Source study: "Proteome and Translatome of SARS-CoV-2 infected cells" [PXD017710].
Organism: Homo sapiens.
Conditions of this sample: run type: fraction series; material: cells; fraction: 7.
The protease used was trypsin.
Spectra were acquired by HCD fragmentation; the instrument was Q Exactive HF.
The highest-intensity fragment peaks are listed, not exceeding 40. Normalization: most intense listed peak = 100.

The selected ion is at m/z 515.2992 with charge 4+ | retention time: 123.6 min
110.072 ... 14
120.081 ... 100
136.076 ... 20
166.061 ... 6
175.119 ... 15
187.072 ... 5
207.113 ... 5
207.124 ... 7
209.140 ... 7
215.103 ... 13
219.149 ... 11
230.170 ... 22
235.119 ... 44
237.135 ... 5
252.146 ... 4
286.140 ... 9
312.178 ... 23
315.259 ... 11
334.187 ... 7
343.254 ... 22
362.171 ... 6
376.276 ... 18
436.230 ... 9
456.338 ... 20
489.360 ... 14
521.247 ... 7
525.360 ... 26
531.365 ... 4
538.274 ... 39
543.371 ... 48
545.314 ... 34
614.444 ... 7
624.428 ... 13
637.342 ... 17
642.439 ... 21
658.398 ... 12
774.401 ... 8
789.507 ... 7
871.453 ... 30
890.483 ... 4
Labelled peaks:
120.081 → immonium F
543.371 → b(3)+
235.119 → PH internal
538.274 → y(4)+
871.453 → y(7)+
525.360 → b(3)-H2O+
312.178 → y(2)+
230.170 → intact tag
343.254 → b(1)+
642.439 → b(4)+
456.338 → b(2)+
637.342 → y(5)+
175.119 → y(1)+
110.072 → immonium H
215.103 → VD internal
624.428 → b(4)-H2O+
315.259 → a(1)+
436.230 → y(7)++
286.140 → VDA internal
774.401 → y(6)+
789.507 → b(5)+
521.247 → y(4)-NH3+
614.444 → a(4)+
209.140 → HV-CO internal
334.187 → PHV internal
207.124 → PH-CO internal
362.171 → FVD internal
187.072 → DA internal
237.135 → HV internal
Leading candidate: [+229.1629]-IISVFVDALPHVPEHR
Reliability: 99%
Modifications: a TMT 6/10/11-plex tag on the N-terminus
Intensity explained: 81%
Bond coverage: 11 of 15
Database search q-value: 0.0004
Protein's organism: Homo sapiens
Measured neutral mass: 2057.168 Da
Residues whose order the peaks leave open: V6-L9, P13-E14